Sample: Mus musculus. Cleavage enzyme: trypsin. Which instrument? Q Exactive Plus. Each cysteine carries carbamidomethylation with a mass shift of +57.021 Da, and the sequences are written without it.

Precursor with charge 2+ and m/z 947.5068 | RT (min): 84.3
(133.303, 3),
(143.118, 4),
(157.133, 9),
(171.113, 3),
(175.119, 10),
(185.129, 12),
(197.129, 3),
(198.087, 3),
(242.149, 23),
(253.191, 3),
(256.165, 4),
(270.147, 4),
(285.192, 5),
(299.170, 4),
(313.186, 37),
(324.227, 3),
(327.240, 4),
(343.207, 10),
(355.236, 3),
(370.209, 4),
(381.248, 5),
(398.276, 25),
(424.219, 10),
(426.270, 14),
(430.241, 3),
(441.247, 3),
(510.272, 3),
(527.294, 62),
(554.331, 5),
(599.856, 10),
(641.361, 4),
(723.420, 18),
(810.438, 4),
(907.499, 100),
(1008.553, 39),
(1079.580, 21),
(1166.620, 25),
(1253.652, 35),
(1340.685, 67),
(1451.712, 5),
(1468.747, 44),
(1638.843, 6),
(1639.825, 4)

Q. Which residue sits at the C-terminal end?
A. Arginine [R].

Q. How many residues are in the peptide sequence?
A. Its length is 20 residues.

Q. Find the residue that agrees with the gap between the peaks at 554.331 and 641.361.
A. Spacing 87.030 -> serine (S), residue mass 87.032.

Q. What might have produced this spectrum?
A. ALAGLQSSSATPSPVPSPAR (firm)

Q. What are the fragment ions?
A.
ion	m/z
internal GL-CO	143.118
a2	157.133
internal GL	171.113
y1	175.119
b2	185.129
internal PV	197.129
internal LQ	242.149
b3	256.165
internal ATP	270.147
a4	285.192
internal GLQ	299.170
b4	313.186
y3	343.207
internal LAGL	355.236
internal AGLQ	370.209
a5	398.276
b5	426.270
y4	430.241
y5-NH3	510.272
y5	527.294
b6	554.331
b7	641.361
y7	723.420
y8	810.438
y9	907.499
y10	1008.553
y11	1079.580
y12	1166.620
y13	1253.652
y14	1340.685
y15-NH3	1451.712
y15	1468.747
y17	1638.843

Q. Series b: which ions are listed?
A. b2, b3, b4, b5, b6 and b7.

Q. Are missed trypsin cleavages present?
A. It has none.